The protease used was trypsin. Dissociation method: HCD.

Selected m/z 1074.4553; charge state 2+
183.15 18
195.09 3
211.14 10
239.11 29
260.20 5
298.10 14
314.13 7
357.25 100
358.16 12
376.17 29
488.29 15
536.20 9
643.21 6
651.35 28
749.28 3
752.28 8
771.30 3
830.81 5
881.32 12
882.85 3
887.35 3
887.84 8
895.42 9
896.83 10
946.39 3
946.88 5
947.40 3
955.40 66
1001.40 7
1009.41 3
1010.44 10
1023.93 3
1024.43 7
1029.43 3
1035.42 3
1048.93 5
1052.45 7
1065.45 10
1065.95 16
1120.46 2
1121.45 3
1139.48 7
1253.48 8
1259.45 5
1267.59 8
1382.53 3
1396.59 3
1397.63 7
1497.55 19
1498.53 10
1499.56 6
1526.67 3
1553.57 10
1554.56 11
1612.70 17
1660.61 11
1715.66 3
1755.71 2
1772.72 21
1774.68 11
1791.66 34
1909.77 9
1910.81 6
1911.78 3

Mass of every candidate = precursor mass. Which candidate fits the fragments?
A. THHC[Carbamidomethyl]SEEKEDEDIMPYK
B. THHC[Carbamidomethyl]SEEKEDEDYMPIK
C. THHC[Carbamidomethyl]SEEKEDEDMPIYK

Candidate B: THHC[Carbamidomethyl]SEEKEDEDYMPIK.

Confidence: confident, 99%
Interpreted peaks: int(PI-CO) = 183.15 | int(PI) = 211.14 | b(2)+ = 239.11 | y(2)+ = 260.20 | int(HC[Carbamidomethyl]) = 298.10 | y(3)+ = 357.25 | b(3)-H2O+ = 358.16 | b(3)+ = 376.17 | y(4)+ = 488.29 | b(4)+ = 536.20 | y(5)+ = 651.35 | b(12)++ = 749.28 | b(6)+ = 752.28 | b(13)++ = 830.81 | b(7)+ = 881.32 | y(7)+ = 895.42 | y(15)-H2O++ = 946.39 | y(15)-NH3++ = 946.88 | y(15)++ = 955.40 | b(16)++ = 1001.40 | b(8)+ = 1009.41 | y(8)+ = 1010.44 | y(16)++ = 1023.93 | y(16)++ isotope = 1024.43 | prec-H2O++ = 1065.45 | prec-NH3++ = 1065.95 | b(9)-H2O+ = 1120.46 | b(9)-H2O+ isotope = 1121.45 | y(9)+ = 1139.48 | b(10)+ = 1253.48 | y(10)+ = 1267.59 | b(11)+ = 1382.53 | b(12)+ = 1497.55 | y(13)+ = 1612.70 | b(13)+ = 1660.61 | y(14)-NH3+ = 1755.71 | y(14)+ = 1772.72 | b(14)+ = 1791.66 | y(15)+ = 1909.77